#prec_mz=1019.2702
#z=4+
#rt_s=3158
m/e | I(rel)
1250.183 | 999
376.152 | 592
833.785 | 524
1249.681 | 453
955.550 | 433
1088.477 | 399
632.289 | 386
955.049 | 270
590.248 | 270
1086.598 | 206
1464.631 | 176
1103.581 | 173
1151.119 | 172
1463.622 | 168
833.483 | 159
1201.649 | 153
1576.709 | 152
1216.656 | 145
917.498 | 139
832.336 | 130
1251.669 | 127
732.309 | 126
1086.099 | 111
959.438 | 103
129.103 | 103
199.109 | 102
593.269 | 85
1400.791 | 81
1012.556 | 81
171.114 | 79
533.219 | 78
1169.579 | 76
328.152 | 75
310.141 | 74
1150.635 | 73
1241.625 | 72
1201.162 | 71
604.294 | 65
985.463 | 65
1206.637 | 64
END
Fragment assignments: y8+ 917.498, y9+ 1103.581, y10+ 1216.656, y12+ 1400.791, y17++ 955.049, y18++ 1012.556, y19++ 1086.099, y22++ 1249.681, b4+ 533.219, b5+ 632.289, b8+ 959.438, b9+ 1088.477, b10++ 593.269, b12+ 1463.622, b12++ 732.309, b13+ 1576.709, y1-H2O+ 129.103, a5+ 604.294, int PTE-H2O 310.141, int PTE 328.152, int PYD 376.152, int PTEFD 590.248, y17++ 13C 955.550, y19++ 13C 1086.598, y22++ 13C 1250.183, b12+ 13C 1464.631
ID: MYTHVPTEEPYDIPTEFDPNLALAIIWGKDLEEVK
Est. probability: 0.90
PTMs: none
Elemental formula: C188H281N41O58S
Mass error: +12.2 ppm
Share of listed intensity explained: 76%
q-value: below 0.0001
Source protein: biotin carboxylase (DVU_2226, Q729X1)
Location: 398-432
Species: Nitratidesulfovibrio vulgaris
Precursor neutral mass: 4073.052 Da
Order taken from the database: M1-H4, P6-E8, Y11-D12, P14-E16, P19-L23, A24-I25, G28-K35

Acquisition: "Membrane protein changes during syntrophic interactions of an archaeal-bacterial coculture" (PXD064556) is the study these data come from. Species in the dataset: Nitratidesulfovibrio vulgaris str. Hildenborough and Methanococcus maripaludis S2. Conditions of this sample: material: whole cells; medium: CCMA medium, anaerobic, 37 °C; time: stationary phase. The enzyme used for digestion was trypsin. The measurements used Orbitrap Exploris 480 as the mass spectrometer and HCD for fragmentation.